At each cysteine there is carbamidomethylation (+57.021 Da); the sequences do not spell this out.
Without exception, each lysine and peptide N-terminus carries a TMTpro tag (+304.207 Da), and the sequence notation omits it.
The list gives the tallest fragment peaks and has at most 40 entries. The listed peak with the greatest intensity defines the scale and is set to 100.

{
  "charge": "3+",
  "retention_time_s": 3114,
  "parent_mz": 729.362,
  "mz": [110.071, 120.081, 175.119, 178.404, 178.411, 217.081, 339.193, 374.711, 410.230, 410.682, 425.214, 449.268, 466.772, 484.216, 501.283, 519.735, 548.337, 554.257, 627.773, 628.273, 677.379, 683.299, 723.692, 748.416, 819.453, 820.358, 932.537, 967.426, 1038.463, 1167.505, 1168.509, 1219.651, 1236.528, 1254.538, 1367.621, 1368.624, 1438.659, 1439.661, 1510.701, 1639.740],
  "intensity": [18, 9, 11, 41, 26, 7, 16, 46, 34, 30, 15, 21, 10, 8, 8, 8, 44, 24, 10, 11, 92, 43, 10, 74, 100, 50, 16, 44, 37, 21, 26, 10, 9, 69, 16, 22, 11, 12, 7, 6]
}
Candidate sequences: {"SGVEAALSEAFHEEYSR": 0.99}
PTMs: only the fixed ones
Calculated mass: 2185.0612 Da
Matched intensity: 82%
Bond coverage: 14 of 16
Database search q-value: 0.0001
Protein: Isoform 2 of Ubiquitin carboxyl-terminal hydrolase 28 (USP28, Q96RU2-2)
Location: 760-776
Taxon: Homo sapiens
Neutral mass: 2185.064 Da
Order not shown by the fragments: S1-G2, Y15-S16
Explained peaks: imm H 110.071, imm F 120.081, y1 175.119, int(SE) 217.081, y6++ 410.682, y3 425.214, b2 449.268, y7++ 484.216, y8++ 519.735, b3 548.337, y4 554.257, y10++ 627.773, y10++ iso1 628.273, b4 677.379, y5 683.299, precursor-NH3+++ 723.692, b5 748.416, b6 819.453, y6 820.358, b7 932.537, y7 967.426, y8 1038.463, y9 1167.505, y9 iso1 1168.509, b10 1219.651, y10-H2O 1236.528, y10 1254.538, y11 1367.621, y11 iso1 1368.624, y12 1438.659, y12 iso1 1439.661

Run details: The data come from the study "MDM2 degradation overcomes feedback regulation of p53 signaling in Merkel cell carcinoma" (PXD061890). Sample source (organism): Homo sapiens. Enzyme used for proteolysis: trypsin. The instrument was Orbitrap Fusion Lumos, and the fragmentation method was HCD.